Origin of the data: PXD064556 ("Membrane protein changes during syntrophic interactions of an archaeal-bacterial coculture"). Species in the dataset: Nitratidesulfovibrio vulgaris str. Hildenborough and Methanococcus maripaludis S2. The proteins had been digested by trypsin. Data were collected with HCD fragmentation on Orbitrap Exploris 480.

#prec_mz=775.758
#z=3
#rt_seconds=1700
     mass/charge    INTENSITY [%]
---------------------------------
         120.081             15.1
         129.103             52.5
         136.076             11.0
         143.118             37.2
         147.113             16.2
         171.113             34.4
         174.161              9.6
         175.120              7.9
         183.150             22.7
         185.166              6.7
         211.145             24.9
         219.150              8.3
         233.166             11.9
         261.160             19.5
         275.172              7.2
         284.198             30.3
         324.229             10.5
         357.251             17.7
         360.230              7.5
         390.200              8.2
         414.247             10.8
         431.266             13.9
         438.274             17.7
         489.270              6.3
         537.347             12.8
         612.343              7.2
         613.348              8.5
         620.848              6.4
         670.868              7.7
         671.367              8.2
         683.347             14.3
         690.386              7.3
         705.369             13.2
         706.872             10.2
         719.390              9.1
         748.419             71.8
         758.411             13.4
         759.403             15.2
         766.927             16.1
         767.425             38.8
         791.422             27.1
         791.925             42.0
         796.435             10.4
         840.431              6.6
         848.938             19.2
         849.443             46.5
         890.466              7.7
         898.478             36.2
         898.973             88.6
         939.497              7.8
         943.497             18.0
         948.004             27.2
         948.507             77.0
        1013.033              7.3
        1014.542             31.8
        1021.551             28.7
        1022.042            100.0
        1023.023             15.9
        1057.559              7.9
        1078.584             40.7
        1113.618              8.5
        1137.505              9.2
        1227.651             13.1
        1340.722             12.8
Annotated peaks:
ion	m/z
y1-H2O	129.103
b15++	791.925
a2	143.118
y17++	898.478
b2	171.113
b3	284.198
y18++	948.004
y15++	791.422
y16++	848.938
y3	357.251
y1	147.113
imm F	120.081
b4	431.266
y18-NH3++	939.497
internal VIF	360.230
y19-NH3++	1013.033
y6-NH3	612.343
ID: AVIFVVDGLGDRPDKNGNTPLK
Conf.: 90%
Competing matches: none close
Modifications: none; Source protein: 2,3-bisphosphoglycerate-independent phosphoglycerate mutase (apgM, Q6LXB3); Organism: Methanococcus maripaludis; Neutral mass: 2324.252 Da